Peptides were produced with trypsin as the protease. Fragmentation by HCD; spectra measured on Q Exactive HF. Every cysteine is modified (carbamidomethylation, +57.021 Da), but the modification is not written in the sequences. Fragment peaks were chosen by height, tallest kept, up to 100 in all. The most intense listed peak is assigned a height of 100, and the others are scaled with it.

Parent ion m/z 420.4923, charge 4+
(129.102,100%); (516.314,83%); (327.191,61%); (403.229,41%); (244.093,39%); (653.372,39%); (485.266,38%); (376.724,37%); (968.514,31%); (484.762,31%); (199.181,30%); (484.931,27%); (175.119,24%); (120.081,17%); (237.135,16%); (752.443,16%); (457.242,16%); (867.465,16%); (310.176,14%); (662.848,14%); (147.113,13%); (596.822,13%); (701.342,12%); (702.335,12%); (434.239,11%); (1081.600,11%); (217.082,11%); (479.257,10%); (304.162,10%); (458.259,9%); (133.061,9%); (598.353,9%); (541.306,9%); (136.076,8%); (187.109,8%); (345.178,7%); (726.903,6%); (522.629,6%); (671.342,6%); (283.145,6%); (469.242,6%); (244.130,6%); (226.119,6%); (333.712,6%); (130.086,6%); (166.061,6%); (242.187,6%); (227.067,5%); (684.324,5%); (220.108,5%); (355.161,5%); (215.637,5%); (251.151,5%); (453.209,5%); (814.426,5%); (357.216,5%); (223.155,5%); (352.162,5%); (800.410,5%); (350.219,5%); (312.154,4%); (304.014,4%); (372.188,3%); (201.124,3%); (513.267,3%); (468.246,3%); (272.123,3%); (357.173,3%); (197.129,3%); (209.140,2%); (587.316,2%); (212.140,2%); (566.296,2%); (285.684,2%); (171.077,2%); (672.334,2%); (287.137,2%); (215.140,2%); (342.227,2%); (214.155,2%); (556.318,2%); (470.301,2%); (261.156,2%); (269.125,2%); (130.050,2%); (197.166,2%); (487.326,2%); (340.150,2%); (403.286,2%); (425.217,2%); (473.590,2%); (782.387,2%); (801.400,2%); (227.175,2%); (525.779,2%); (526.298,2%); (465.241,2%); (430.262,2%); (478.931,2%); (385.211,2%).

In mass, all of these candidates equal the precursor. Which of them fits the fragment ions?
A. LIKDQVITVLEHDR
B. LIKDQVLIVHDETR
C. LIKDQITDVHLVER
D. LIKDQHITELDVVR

Candidate C, LIKDQITDVHLVER. Match counts for b and y ions: 10 for A, 10 for B, 21 for C and 10 for D.

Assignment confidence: 99%
Matched peaks: 175.119 [y1], 304.162 [y2], 403.229 [y3], 516.314 [y4], 653.372 [y5], 327.191 [y5++], 752.443 [y6], 376.724 [y6++], 867.465 [y7], 434.239 [y7++], 968.514 [y8], 484.762 [y8++], 1081.600 [y9], 541.306 [y9++], 662.848 [y11++], 726.903 [y12++], 484.931 [y12+++], 522.629 [y13+++], 227.175 [b2], 470.301 [b4], 598.353 [b5], 287.137 [y2-NH3], 596.822 [y10-NH3++], 199.181 [a2], 197.129 [internal-IT-H2O], 209.140 [internal-VH-CO], 215.140 [internal-IT], 217.082 [internal-TD], 223.155 [internal-HL-CO], 237.135 [internal-VH], 242.187 [internal-IK], 244.093 [internal-DQ], 244.130 [internal-KD], 251.151 [internal-HL], 350.219 [internal-VHL], 352.162 [internal-DVH], 357.216 [internal-IKD], 372.188 [internal-KDQ], 453.209 [internal-TDVH], 485.266 [y12+++ isotope]